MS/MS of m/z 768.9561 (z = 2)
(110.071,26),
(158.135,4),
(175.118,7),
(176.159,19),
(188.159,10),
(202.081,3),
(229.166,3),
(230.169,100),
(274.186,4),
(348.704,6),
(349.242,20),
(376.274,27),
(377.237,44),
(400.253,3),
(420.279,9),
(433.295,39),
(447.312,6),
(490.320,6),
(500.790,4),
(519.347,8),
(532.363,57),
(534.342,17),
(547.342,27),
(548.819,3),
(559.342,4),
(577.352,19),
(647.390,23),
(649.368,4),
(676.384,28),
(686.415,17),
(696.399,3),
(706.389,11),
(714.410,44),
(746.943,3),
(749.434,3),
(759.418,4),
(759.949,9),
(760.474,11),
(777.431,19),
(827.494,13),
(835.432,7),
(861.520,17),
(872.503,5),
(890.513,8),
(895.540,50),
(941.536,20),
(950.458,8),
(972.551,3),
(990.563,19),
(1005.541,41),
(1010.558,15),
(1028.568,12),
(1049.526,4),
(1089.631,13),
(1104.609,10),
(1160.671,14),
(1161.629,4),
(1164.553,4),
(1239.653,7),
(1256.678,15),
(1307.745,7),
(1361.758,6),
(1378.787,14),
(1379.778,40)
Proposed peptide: [TMT6plex]-FAVETIDVGK[TMT6plex]
Confidence in the match: 0.99
Modifications: a TMT 6/10/11-plex tag on the N-terminus and a TMT 6/10/11-plex tag on K10
Precursor mass error: +0.8 ppm
Intensity explained: 55%
Backbone bonds with an ion: 9 of 9
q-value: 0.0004
Measured neutral mass: 1535.898 Da
Peaks accounted for: 230.169 = cleaved tag; 532.363 = y3; 377.237 = b1; 1005.541 = b7; 433.295 = y2; 676.384 = b4; 547.342 = b3; 376.274 = y1; 647.390 = y4; 349.242 = a1; 990.563 = y7; 777.431 = b5; 861.520 = y6; 1160.671 = y9; 1089.631 = y8; 760.474 = y5; 1104.609 = b8; 420.279 = a2; 759.949 = prec-H2O++; 890.513 = b6; 519.347 = a3; 872.503 = b6-H2O; 759.418 = b5-H2O; 1161.629 = b9; 972.551 = y7-H2O; 749.434 = a5

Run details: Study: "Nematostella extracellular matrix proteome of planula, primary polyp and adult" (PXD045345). Sampled organism(s): Nematostella vectensis. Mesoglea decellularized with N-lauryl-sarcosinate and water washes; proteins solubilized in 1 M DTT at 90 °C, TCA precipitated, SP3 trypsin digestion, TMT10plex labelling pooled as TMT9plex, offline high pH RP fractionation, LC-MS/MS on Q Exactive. Enzymatic digestion was performed using trypsin. Instrument | Q Exactive.